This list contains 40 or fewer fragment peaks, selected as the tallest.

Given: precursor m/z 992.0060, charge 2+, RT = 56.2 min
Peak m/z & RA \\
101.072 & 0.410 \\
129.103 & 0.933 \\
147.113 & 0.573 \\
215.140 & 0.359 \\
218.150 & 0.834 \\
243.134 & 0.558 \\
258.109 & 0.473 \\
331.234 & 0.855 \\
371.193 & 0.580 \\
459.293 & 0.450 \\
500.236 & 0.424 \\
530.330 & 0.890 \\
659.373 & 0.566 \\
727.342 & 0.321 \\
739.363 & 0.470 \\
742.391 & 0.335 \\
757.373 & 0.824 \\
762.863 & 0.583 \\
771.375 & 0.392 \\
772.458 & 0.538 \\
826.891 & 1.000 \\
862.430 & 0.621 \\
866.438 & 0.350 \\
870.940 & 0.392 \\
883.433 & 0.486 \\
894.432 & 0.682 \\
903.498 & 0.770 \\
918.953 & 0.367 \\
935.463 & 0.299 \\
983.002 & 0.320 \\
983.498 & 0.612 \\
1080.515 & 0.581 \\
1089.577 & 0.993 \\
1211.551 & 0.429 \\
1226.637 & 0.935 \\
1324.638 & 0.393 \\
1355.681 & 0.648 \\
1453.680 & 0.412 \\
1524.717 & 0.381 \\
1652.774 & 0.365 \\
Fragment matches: {"147.113": "y1+", "218.150": "y2+", "331.234": "y3+", "459.293": "y4+", "530.330": "y5+", "659.373": "y6+", "772.458": "y7+", "903.498": "y8+", "1089.577": "y9+", "1226.637": "y10+", "1355.681": "y11+", "742.391": "y12++", "870.940": "y14++", "935.463": "y15++", "243.134": "b2+", "371.193": "b3+", "500.236": "b4+", "757.373": "b6+", "894.432": "b7+", "1080.515": "b8+", "1211.551": "b9+", "1324.638": "b10+", "1453.680": "b11+", "727.342": "b11++", "1524.717": "b12+", "762.863": "b12++", "1652.774": "b13+", "826.891": "b13++", "883.433": "b14++", "918.953": "b15++", "129.103": "y1-H2O+", "862.430": "y14-NH3++", "739.363": "b6-H2O+", "215.140": "a2+", "866.438": "a7+", "983.002": "parent-H2O++", "983.498": "parent-NH3++", "258.109": "int. EQ", "101.072": "Q immonium"}
Peptide: LEQEKEHWMLEAQLAK
Probability: 99%
Alternatives: none
Mods: none | Formula: C88H139N23O27S | Theoretical neutral mass: 1981.9931 Da | Mass error: +2.2 ppm | Matched intensity: 98% | Backbone bonds with an ion: 15 of 15 | From protein: Protein phosphatase 1 regulatory subunit 21 (PPP1R21, Q6ZMI0) | Residues: 575-590 | Organism: Homo sapiens | Neutral mass: 1981.997 Da | Residues the ladder does not order: none

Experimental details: Sample origin: Homo sapiens. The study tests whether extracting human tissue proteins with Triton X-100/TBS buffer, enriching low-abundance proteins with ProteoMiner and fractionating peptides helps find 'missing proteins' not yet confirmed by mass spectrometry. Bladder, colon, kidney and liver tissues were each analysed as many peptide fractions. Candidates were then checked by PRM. Sample conditions: material: bladder tissue; method: LC-MS/MS, Q Exactive HF. Proteins were proteolysed with trypsin. Fragmentation was done with HCD.